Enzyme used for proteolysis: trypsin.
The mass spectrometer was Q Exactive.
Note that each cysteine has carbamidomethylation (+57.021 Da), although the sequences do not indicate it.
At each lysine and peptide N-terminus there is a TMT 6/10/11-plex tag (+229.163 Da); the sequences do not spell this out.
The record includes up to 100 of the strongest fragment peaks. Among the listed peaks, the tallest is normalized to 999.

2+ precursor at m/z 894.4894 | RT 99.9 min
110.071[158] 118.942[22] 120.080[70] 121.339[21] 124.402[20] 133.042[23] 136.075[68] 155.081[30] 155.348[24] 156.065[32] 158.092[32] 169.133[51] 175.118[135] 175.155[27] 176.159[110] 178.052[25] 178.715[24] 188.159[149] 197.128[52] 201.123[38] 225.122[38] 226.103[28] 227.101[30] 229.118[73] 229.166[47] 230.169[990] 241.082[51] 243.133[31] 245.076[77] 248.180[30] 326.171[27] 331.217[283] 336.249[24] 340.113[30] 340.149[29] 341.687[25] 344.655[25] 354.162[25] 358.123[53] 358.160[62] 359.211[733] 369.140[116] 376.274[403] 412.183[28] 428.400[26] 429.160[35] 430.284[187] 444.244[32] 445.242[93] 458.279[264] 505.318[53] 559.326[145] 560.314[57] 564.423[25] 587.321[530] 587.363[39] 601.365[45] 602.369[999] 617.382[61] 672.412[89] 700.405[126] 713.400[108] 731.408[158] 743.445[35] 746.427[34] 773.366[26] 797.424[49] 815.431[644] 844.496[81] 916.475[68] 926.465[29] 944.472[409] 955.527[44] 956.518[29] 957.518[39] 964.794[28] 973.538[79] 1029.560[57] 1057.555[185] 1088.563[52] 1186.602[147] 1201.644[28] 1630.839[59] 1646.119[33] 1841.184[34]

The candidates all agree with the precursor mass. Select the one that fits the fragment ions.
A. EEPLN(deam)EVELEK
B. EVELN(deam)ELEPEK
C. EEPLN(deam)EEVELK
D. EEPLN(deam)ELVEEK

Option B. Matched b and y ions by option: 3 for A, 16 for B, 2 for C and 3 for D.

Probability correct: 99%
Explained peaks: 201.12 is internal VE-28; 225.12 is internal EL-18; 227.10 is internal EP; 229.12 is internal VE; 230.17 is intact tag; 243.13 is internal EL; 245.08 is internal N(deam)E; 331.22 is a1; 340.15 is internal ELN(deam)-18; 358.16 is internal ELN(deam); 359.21 is b1; 376.27 is y1; 430.28 is a2; 458.28 is b2; 505.32 is y2; 559.33 is a3; 587.32 is b3; 602.37 is y3; 672.41 is a4; 700.41 is b4; 713.40 is y4-18; 731.41 is y4; 797.42 is b5-18; 815.43 is b5; 844.50 is y5; 916.48 is a6; 926.47 is b6-18; 944.47 is b6; 955.53 is y6-18; 956.52 is y6-17; 973.54 is y6; 1029.56 is a7; 1057.56 is b7; 1088.56 is y7; 1186.60 is b8; 1201.64 is y8